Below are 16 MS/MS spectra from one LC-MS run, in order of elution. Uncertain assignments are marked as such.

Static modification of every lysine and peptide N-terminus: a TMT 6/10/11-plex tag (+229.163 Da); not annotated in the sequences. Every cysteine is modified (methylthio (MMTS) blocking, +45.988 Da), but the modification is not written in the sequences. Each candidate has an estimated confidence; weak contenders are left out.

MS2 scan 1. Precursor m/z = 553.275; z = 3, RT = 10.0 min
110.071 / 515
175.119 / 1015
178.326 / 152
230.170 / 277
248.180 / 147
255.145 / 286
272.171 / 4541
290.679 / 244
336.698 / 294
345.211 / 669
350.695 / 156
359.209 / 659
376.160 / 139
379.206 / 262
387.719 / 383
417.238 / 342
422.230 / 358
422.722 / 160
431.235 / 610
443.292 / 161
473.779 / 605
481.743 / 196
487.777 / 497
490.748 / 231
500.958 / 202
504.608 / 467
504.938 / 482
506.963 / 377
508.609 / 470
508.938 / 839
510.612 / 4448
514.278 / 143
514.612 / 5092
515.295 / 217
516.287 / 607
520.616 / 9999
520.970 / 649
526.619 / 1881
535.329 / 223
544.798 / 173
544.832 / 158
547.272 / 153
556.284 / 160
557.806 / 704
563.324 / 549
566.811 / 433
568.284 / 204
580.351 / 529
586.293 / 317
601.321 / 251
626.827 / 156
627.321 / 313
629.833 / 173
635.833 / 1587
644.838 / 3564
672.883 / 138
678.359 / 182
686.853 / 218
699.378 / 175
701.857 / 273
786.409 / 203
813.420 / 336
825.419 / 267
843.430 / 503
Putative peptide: RGHHGSLGTSS(+79.97)PR
Confidence: 95%
Competing matches: none
Elemental formula: C62[13C]4H110N24[15N]O23P; From protein: BUD13 homolog (Bud13, Q8R149); Position in protein: 254-266
Labelled peaks: imm H (110.071), y1 (175.119), cleaved tag (230.170), y2-17 (255.145), y2 (272.171), b3^2 (290.679), b4-17^2 (350.695), b4^2 (359.209), b5-17^2 (379.206), b5^2 (387.719), b6-18^2 (422.230), b6-17^2 (422.722), b6^2 (431.235), b2 (443.292), b7^2 (487.777), y10-98^2 (490.748), b8^2 (516.287), precursor-98^3 (520.616), precursor-18^3 (547.272), b9-18^2 (557.806), b3-17 (563.324), b9^2 (566.811), b3 (580.351), y6-98 (586.293), b10-18^2 (601.321), b11-98^2 (644.838), y7-98 (699.378), y8-98 (786.409), y9-98 (843.430)

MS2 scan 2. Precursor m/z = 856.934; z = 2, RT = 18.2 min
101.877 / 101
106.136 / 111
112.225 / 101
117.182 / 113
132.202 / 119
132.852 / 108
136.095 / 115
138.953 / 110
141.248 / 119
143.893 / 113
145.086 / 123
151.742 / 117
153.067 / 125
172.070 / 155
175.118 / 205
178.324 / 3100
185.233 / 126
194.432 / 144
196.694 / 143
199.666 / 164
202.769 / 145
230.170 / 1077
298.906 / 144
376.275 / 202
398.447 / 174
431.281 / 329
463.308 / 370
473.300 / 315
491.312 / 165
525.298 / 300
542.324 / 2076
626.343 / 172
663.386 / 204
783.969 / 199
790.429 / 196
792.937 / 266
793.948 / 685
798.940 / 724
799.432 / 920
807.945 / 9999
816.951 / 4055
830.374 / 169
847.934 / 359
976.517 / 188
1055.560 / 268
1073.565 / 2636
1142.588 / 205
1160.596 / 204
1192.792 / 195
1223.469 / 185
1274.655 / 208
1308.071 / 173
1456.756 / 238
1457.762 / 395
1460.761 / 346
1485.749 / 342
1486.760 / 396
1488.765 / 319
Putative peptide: SRS(+79.97)PPSEEASK
Confidence: 95%
Competing matches: none
Elemental formula: C63[13C]8H120N17[15N]2O27P; From protein: Protein FRA10AC1 homolog (Fra10ac1, Q8BP78); Position in protein: 248-258
Labelled peaks: cleaved tag (230.170), y1 (376.275), y2 (463.308), b2 (473.300), b3-98 (542.324), y4 (663.386), precursor-98^2 (807.945), precursor-18^2 (847.934), y7 (976.517), y8-18 (1055.560), y8 (1073.565), y9-98 (1142.588)

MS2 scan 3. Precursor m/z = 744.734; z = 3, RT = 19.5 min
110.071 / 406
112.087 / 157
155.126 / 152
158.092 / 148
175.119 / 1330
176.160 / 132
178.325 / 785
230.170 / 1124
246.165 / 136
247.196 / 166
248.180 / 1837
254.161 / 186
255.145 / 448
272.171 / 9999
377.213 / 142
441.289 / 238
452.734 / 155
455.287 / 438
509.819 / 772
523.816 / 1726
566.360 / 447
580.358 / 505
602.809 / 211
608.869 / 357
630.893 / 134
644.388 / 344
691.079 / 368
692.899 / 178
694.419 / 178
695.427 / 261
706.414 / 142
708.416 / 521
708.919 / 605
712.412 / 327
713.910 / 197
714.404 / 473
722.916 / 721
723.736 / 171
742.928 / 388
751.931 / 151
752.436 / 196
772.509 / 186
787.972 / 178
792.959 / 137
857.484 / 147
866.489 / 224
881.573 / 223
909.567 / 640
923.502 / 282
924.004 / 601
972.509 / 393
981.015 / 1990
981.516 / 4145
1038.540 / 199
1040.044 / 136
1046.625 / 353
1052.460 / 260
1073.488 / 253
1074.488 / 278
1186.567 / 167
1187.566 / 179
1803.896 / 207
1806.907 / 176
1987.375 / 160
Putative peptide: QKGHHIGAQSVEDDPR
Confidence: 99%
Competing matches: none
Elemental formula: C89[13C]8H156N28[15N]2O30; From protein: Nebulin (Neb, A0A571BF58); Position in protein: 4011-4026
Labelled peaks: imm H (110.071), imm R-17 (112.087), y1-17 (158.092), y1 (175.119), cleaved tag (230.170), y2-18 (254.161), y2-17 (255.145), y2 (272.171), b4^2 (455.287), b5^2 (523.816), b6^2 (580.358), b7^2 (608.869), b8^2 (644.388), b9^2 (708.416), b9^2+i (708.919), b10-18^2 (742.928), b10^2 (751.931), b10^2+i (752.436), b3 (772.509), b11-17^2 (792.959), a4 (881.573), b4 (909.567), b13^2 (923.502), b13^2+i (924.004), b14-17^2 (972.509), b14^2 (981.015), b14^2+i (981.516), b5 (1046.625), y10 (1073.488), y10+i (1074.488), y11 (1186.567), y11+i (1187.566)

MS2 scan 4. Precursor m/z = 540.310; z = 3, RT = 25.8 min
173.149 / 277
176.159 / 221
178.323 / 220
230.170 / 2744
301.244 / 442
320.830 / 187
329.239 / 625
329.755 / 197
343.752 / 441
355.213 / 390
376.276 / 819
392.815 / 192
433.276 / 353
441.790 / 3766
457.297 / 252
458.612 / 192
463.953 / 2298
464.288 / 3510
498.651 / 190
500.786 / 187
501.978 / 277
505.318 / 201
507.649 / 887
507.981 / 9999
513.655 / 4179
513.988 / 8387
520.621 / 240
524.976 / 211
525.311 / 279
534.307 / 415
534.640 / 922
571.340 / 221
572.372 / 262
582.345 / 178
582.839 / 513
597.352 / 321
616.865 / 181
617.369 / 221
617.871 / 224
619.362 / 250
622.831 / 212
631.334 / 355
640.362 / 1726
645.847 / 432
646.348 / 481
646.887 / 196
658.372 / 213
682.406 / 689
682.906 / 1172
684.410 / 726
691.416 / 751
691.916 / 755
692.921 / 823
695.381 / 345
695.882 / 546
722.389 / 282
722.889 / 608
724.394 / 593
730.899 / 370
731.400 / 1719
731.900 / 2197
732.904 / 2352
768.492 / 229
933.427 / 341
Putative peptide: VKAY(+79.97)NEK
Confidence: 90%
Competing matches: none
Elemental formula: C62[13C]12H123N13[15N]3O21P; From protein: Titin (Ttn, A2ASS6); Position in protein: 26074-26080
Labelled peaks: cleaved tag (230.170), a1 (301.244), b1 (329.239), b2^2 (343.752), y1 (376.276), b4^2 (500.786), y2 (505.318), precursor-98^3 (507.649), precursor-18^3 (534.307), precursor-17^3 (534.640), y3 (619.362), y6^2 (645.847), y6^2+i (646.348), y5 (933.427)

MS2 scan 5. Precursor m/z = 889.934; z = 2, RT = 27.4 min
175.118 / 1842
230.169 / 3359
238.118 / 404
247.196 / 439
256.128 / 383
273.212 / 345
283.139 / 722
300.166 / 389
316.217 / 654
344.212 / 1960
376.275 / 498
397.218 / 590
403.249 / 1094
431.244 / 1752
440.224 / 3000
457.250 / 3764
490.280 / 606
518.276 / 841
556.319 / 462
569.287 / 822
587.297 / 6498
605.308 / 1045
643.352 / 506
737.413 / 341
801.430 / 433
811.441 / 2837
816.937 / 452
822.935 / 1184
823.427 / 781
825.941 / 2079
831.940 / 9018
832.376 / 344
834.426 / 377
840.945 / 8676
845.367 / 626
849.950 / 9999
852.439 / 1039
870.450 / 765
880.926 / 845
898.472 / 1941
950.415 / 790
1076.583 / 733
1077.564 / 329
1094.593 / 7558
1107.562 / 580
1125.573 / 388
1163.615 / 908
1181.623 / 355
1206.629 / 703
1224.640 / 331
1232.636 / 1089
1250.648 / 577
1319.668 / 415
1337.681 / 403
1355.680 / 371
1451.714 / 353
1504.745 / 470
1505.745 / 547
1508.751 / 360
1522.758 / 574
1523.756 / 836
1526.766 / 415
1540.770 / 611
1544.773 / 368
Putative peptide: NSSS(+79.97)PVSPASVPGQR
Confidence: 98%
Competing matches: none
Elemental formula: C68[13C]4H121N21[15N]O28P; From protein: Probable E3 ubiquitin-protein ligase IRF2BPL (Irf2bpl, Q8K3X4); Position in protein: 635-649
Labelled peaks: y1 (175.118), cleaved tag (230.169), int SPA-18 (238.118), int SPA (256.128), int PGQ (283.139), a1 (316.217), b1 (344.212), y8-18^2 (397.218), a2 (403.249), b2 (431.244), y4-17 (440.224), y4 (457.250), a3 (490.280), b3 (518.276), y5 (556.319), b4-98 (587.297), y6 (643.352), y8 (811.441), precursor-98^2 (840.945), b7-98 (870.450), precursor-18^2 (880.926), y9 (898.472), b7-18 (950.415), y11-18 (1076.583), y11-17 (1077.564), y11 (1094.593), b10-98 (1125.573), y12-98 (1163.615), b11-98 (1224.640), y13-98 (1250.648), y14-98 (1337.681)

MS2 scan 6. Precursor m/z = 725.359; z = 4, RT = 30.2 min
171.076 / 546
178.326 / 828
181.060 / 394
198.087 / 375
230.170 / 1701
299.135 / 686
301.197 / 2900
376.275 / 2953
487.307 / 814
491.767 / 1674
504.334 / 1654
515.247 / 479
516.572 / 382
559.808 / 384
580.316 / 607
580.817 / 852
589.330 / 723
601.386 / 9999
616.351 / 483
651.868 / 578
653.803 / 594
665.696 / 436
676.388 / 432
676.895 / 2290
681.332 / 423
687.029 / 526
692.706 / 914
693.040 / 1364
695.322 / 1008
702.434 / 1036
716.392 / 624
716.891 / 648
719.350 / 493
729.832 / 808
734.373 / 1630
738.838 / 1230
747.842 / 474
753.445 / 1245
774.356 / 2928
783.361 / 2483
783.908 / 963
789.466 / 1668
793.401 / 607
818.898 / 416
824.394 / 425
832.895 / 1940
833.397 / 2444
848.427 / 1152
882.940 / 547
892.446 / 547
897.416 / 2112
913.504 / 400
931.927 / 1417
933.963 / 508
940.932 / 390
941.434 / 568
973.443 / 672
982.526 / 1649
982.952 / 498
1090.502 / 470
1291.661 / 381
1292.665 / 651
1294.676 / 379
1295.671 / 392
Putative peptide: AQQRAES(+79.97)PETSAVESTQSTPQK
Confidence: 99%
Competing matches: none
Elemental formula: C111[13C]8H199N32[15N]2O47P; From protein: Sister chromatid cohesion protein PDS5 homolog B (Pds5b, Q4VA53); Position in protein: 1350-1371
Labelled peaks: cleaved tag (230.170), y3^2 (301.197), y1 (376.275), y2-17 (487.307), b7-98^2 (491.767), y2 (504.334), y3 (601.386), b9^2 (653.803), b10-18^2 (695.322), y4 (702.434), b12-98^2 (734.373), b11-18^2 (738.838), b11^2 (747.842), b12-18^2 (774.356), b12^2 (783.361), b13-98^2 (783.908), y5 (789.466), b13^2 (832.895), b13^2+i (833.397), b14-98^2 (848.427), b14^2 (897.416), b6 (913.504), b15-18^2 (931.927), b15^2 (940.932), b15^2+i (941.434), b7-98 (982.526), b16-17^2 (982.952)

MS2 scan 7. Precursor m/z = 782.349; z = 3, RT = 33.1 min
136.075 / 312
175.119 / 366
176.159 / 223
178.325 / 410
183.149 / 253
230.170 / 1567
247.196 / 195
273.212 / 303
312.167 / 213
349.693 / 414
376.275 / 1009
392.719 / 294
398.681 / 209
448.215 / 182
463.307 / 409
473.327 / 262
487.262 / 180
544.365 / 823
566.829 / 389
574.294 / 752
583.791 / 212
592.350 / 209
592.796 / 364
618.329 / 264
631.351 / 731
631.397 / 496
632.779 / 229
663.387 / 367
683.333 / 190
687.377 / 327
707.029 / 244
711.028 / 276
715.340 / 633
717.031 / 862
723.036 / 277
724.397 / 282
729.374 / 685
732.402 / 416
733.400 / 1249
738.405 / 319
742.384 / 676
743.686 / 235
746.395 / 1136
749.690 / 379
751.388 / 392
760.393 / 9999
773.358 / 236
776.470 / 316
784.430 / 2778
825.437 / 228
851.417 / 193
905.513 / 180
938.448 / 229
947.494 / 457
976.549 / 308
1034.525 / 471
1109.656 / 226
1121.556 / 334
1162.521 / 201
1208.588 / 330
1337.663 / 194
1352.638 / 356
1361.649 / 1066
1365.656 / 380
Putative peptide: S(+79.97)RSSS(+79.97)VGSSSSYPISSAGPR
Confidence: 25%
Competing matches: S(+79.97)RSS(+79.97)SVGSSSSYPISSAGPR 15%; S(+79.97)RS(+79.97)SSVGSSSSYPISSAGPR 15%; SRSS(+79.97)S(+79.97)VGSSSSYPISSAGPR 15%; something else 30%
Labelled peaks for the leading candidate: imm Y (136.075), y1 (175.119), cleaved tag (230.170), y3-17 (312.167), y8^2 (392.719), b5-98^2 (398.681), b6-98^2 (448.215), y5 (487.262), y6 (574.294), y7 (687.377), precursor-98^3 (749.690), y8 (784.430), y9 (947.494), y10 (1034.525), y11 (1121.556), y12 (1208.588), y14 (1352.638)

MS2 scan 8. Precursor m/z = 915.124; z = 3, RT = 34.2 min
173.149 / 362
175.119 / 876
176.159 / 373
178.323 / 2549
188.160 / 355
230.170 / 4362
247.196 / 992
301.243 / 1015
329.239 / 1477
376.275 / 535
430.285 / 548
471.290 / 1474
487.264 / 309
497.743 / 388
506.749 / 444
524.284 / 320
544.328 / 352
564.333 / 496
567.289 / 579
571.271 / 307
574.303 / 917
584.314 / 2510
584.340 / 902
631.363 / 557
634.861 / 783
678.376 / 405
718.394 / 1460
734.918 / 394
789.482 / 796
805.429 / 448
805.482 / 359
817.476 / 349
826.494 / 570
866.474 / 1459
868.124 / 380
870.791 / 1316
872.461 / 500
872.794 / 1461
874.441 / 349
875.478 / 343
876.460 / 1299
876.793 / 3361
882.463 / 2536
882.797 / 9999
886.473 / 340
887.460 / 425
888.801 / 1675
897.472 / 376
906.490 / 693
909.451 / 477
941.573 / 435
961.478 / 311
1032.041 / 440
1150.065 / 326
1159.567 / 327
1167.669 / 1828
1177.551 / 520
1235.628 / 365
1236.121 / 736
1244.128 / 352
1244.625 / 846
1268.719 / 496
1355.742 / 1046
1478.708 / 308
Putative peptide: VTGGSSSS(+79.97)SSELSTPEKPPSQR
Confidence: 80%
Competing matches: VTGGSSSSS(+79.97)SELSTPEKPPSQR 5%; VTGGSSSSSS(+79.97)ELSTPEKPPSQR 5%; VTGGSSS(+79.97)SSSELSTPEKPPSQR 5%
From protein: Hamartin (Tsc1, Q9EP53); Position in protein: 1031-1052
Labelled peaks for the leading candidate: y1 (175.119), cleaved tag (230.170), a1 (301.243), b1 (329.239), b2 (430.285), y6^2 (471.290), y4 (487.264), b4 (544.328), y5-17 (567.289), y5 (584.314), y8^2 (584.340), b5 (631.363), y9^2 (634.861), y10^2 (678.376), b6 (718.394), y11^2 (734.918), b7 (805.429), b8-98 (874.441), precursor-98^3 (882.463), y14^2 (886.473), precursor-17^3 (909.451), y6 (941.573), b9-98 (961.478), y8 (1167.669), b11-98 (1177.551), y9 (1268.719), y10 (1355.742), b14-98 (1478.708)

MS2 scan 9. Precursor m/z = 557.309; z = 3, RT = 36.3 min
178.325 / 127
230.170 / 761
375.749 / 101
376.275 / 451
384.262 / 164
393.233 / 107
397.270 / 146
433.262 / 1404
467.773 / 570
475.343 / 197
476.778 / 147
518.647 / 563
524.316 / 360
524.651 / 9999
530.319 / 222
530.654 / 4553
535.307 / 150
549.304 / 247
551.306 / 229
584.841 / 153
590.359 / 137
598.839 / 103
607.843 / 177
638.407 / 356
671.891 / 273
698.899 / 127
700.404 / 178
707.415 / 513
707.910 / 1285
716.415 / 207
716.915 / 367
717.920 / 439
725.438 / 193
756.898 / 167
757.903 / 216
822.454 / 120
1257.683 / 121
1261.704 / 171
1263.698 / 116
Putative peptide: YKDS(+79.97)YVK
Confidence: 99%
Competing matches: none
Elemental formula: C66[13C]12H124N12[15N]3O22P; From protein: Nebulin (Neb, A0A571BF58); Position in protein: 664-670
Labelled peaks: cleaved tag (230.170), b2^2 (375.749), y1 (376.275), b1 (393.233), b3^2 (433.262), b4-98^2 (467.773), y2 (475.343), precursor-98^3 (524.651), b5-98^2 (549.304), precursor-18^3 (551.306), y6-98^2 (590.359), b6-98^2 (598.839), y3 (638.407), y5-98 (822.454)

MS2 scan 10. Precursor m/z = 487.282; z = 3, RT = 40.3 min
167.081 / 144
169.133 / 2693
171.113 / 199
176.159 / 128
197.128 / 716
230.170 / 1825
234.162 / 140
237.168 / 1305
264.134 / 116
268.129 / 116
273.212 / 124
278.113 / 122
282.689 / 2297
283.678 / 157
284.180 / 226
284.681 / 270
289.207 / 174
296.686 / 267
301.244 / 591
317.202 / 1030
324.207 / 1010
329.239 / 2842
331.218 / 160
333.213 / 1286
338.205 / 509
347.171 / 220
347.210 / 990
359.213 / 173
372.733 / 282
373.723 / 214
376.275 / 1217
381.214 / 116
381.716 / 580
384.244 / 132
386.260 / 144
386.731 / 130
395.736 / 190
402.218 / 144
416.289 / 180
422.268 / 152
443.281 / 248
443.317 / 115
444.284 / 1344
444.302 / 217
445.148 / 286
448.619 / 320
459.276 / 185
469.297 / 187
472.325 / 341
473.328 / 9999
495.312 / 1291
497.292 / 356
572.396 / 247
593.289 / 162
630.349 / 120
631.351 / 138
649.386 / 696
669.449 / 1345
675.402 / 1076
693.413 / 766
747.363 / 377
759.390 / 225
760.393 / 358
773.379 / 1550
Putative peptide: VPS(+79.97)PTPVPK
Confidence: 99%
Competing matches: none
Elemental formula: C59[13C]8H113N12[15N]2O19P; From protein: Serine/arginine repetitive matrix protein 2 (Srrm2, Q8BTI8); Position in protein: 2533-2541
Labelled peaks: int PV-28 (169.133), int PV (197.128), cleaved tag (230.170), y2^2 (237.168), a1 (301.244), b1 (329.239), y1 (376.275), y2 (473.328), b3-98 (495.312), y3 (572.396), b3 (593.289), y4 (669.449), b5-98 (693.413), b5-18 (773.379)

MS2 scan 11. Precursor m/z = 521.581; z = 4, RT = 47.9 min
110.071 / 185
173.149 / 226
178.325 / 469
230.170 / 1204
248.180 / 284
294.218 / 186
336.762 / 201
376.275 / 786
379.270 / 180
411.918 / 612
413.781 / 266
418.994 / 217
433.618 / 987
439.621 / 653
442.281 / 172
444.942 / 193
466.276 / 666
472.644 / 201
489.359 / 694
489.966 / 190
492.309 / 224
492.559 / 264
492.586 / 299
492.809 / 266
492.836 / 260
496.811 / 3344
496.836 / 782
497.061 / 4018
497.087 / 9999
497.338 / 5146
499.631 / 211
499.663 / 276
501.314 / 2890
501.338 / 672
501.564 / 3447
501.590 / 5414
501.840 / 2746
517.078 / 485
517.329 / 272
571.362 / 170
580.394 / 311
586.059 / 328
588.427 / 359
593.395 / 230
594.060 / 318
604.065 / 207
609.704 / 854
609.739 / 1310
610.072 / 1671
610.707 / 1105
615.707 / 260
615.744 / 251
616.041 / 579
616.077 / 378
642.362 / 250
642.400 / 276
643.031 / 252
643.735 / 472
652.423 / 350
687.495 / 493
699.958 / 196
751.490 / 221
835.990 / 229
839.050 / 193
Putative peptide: KLGS(+79.97)KDVVIK
Confidence: 99%
Competing matches: none
Elemental formula: C81[13C]16H172N17[15N]4O25P; From protein: Succinate--CoA ligase [ADP-forming] subunit beta, mitochondrial (Sucla2, Q9Z2I9); Position in protein: 89-98
Labelled peaks: cleaved tag (230.170), b1^2 (294.218), y1 (376.275), b3^2 (379.270), b4-98^2 (413.781), b6^3 (466.276), y2 (489.359), precursor-98^4 (497.087), precursor-98^4+i (497.338), y9^3 (499.631), precursor-18^4 (517.078), precursor-17^4 (517.329), y6^2 (580.394), y3 (588.427), y4 (687.495), y9-98^2 (699.958)

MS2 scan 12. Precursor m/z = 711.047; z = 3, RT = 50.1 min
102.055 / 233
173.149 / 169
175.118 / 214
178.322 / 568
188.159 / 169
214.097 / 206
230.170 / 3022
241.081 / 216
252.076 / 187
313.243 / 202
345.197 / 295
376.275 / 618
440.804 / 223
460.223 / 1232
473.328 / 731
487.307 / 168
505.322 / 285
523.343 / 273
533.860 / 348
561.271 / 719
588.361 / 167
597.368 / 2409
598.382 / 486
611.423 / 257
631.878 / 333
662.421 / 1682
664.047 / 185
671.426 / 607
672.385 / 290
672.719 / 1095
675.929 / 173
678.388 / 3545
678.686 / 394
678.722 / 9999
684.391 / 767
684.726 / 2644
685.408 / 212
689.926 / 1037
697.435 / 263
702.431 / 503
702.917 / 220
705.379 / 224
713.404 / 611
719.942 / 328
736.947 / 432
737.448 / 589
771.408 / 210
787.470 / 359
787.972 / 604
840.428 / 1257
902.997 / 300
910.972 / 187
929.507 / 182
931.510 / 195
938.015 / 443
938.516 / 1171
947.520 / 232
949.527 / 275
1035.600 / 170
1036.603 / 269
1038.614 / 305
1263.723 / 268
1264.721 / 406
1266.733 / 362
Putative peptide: DDTPLS(+79.97)PSEKFK
Confidence: 95%
Competing matches: none
Elemental formula: C84[13C]12H155N17[15N]3O31P; From protein: Obscurin (Obscn, A2AAJ9); Position in protein: 2936-2947
Labelled peaks: imm E (102.055), cleaved tag (230.170), b1 (345.197), y1 (376.275), y3^2 (440.804), b2 (460.223), y4^2 (505.322), y2 (523.343), b3 (561.271), y6-18^2 (588.361), y6^2 (597.368), y7-98^2 (631.878), precursor-98^3 (678.388), y9-98^2 (736.947), y9-98^2+i (737.448), b5 (771.408), y10-98^2 (787.470), y10-98^2+i (787.972), b6-98 (840.428)

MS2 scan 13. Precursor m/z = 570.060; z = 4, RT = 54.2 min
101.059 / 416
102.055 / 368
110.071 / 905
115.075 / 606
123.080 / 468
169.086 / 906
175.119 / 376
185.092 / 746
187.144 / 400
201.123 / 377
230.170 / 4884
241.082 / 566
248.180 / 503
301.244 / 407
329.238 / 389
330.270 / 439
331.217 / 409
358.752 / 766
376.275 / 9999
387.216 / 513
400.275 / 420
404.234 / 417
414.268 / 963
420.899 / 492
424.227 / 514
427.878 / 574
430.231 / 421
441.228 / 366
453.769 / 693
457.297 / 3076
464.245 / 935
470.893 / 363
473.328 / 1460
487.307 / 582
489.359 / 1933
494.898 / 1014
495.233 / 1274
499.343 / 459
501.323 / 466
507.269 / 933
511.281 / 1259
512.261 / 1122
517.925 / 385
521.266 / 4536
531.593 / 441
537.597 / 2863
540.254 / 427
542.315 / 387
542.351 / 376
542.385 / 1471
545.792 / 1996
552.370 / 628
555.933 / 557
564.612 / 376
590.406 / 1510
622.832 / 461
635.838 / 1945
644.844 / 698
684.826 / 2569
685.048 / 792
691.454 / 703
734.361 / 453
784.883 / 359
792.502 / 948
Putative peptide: ACKVDS(+79.97)PTVTTTLK
Confidence: 98%
Competing matches: none
Elemental formula: C87[13C]12H173N19[15N]3O31PS2; From protein: Kinesin light chain 1 (Klc1, O88447); Position in protein: 454-467
Labelled peaks: cleaved tag (230.170), y1 (376.275), b3^2 (404.234), b4^2 (453.769), y2 (489.359), b5^2 (511.281), b6-98^2 (545.792), y3 (590.406), b8-98^2 (644.844), b8-18^2 (684.826), y4 (691.454), b9-18^2 (734.361), b10-18^2 (784.883), y5 (792.502)

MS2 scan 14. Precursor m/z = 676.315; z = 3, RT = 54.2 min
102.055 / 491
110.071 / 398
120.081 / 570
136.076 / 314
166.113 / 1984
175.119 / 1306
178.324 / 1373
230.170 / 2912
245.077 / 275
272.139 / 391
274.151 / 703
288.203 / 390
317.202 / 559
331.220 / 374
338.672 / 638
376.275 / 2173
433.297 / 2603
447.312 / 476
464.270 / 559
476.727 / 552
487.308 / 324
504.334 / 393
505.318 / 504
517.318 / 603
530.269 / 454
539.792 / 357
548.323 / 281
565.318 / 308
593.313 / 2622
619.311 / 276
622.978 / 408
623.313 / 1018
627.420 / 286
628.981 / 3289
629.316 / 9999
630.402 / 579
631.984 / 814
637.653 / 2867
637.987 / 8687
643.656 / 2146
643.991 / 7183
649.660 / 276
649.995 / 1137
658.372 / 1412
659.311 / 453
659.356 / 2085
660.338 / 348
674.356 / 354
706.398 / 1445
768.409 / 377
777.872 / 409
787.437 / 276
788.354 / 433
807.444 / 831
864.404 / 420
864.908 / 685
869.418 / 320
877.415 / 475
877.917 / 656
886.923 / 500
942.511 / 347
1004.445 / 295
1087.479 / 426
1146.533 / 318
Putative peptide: SFELTTS(+79.97)FEESERR
Confidence: 60%
Competing matches: SFELTT(+79.97)SFEESERR 35%
From protein: Rho GTPase-activating protein 29 (Arhgap29, Q8CGF1); Position in protein: 950-963
Labelled peaks for the leading candidate: imm E (102.055), imm F (120.081), y2^2 (166.113), y1 (175.119), cleaved tag (230.170), y4^2 (274.151), b1 (317.202), y2 (331.220), y5^2 (338.672), b2 (464.270), y7^2 (476.727), y4-17 (530.269), a3 (565.318), b3 (593.313), precursor-98^3 (643.656), y5-17 (659.311), b4 (706.398), y6-17 (788.354), b5 (807.444), b13-98^2 (877.917)

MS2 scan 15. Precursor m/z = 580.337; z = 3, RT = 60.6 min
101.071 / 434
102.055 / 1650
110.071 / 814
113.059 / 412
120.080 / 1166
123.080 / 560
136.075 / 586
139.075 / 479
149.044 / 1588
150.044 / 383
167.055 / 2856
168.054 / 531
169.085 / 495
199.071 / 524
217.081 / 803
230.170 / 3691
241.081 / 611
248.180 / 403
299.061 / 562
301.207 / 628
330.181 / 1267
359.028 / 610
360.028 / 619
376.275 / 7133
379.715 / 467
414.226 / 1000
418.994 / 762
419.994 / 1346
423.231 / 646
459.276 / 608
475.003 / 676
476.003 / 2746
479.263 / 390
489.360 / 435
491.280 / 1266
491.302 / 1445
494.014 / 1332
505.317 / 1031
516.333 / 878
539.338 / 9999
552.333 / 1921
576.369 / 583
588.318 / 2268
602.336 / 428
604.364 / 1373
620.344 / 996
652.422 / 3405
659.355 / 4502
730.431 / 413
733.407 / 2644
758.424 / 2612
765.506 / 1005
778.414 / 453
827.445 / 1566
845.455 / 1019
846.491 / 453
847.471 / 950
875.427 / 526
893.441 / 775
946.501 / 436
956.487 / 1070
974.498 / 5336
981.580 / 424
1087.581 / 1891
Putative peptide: TQEAVSELIYK
Confidence: 99%
Competing matches: none
Elemental formula: C73[13C]8H133N15[15N]2O24; From protein: Nebulin (Neb, A0A571BF58); Position in protein: 5771-5781
Labelled peaks: imm Q (101.071), imm E (102.055), imm Y (136.075), int SE-18 (199.071), int SE (217.081), cleaved tag (230.170), y1 (376.275), b2 (459.276), y2 (539.338), b3 (588.318), y3 (652.422), b4 (659.355), a5 (730.431), b5 (758.424), y4 (765.506), b6-18 (827.445), b6 (845.455), a7 (946.501), b7-18 (956.487), b7 (974.498), y6 (981.580), b8 (1087.581)

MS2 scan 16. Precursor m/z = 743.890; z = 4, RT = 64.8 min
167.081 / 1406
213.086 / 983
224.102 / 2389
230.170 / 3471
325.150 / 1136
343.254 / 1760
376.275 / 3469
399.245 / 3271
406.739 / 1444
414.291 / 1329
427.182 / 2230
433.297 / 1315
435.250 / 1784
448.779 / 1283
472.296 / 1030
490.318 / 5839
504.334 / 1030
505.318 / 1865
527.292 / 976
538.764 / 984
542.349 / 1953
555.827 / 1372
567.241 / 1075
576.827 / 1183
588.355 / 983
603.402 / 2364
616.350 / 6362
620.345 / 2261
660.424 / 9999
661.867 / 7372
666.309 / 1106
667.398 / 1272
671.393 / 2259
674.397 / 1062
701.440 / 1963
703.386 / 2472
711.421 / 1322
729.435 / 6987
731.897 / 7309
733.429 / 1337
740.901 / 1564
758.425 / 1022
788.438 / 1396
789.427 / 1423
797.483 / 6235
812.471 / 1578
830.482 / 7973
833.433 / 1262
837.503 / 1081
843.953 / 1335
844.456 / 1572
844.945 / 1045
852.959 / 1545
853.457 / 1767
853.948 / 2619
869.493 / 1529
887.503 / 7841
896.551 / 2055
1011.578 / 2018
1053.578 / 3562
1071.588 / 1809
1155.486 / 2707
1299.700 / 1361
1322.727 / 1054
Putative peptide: IEGSITGPSVEIGT(+79.97)PDVDVHGLGGK
Confidence: 99%
Competing matches: none
Elemental formula: C121[13C]8H213N30[15N]2O45P; From protein: AHNAK nucleoprotein (Ahnak, E9Q616); Position in protein: 410-434
Labelled peaks: int PD (213.086), cleaved tag (230.170), b1 (343.254), y1 (376.275), y6^2 (399.245), int PDVD (427.182), y2 (433.297), y7^2 (448.779), b2 (472.296), y3 (490.318), y9^2 (555.827), a4 (588.355), y4 (603.402), b4 (616.350), y5 (660.424), y11^2 (661.867), a5 (701.440), y12-98^2 (703.386), b5-18 (711.421), b5 (729.435), y13-98^2 (731.897), y14-98^2 (788.438), y6 (797.483), b6-18 (812.471), b6 (830.482), y15-98^2 (852.959), y15-98^2+i (853.457), b7-18 (869.493), b7 (887.503), y7 (896.551), y8 (1011.578), b9-18 (1053.578), b9 (1071.588), b11 (1299.700), y11 (1322.727)

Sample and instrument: The sample under study is from Mus musculus. Sample conditions: strain: C57BL/6J; material: quadriceps muscle; extract: TiO2 phosphopeptide enrichment (acetyl-lysine flow-through); sex: female; mixed groups: young, aged, aged + Corylin, pooled reference. Proteins were subjected to digestion with trypsin. Measurements were performed with Orbitrap Fusion Lumos as the instrument.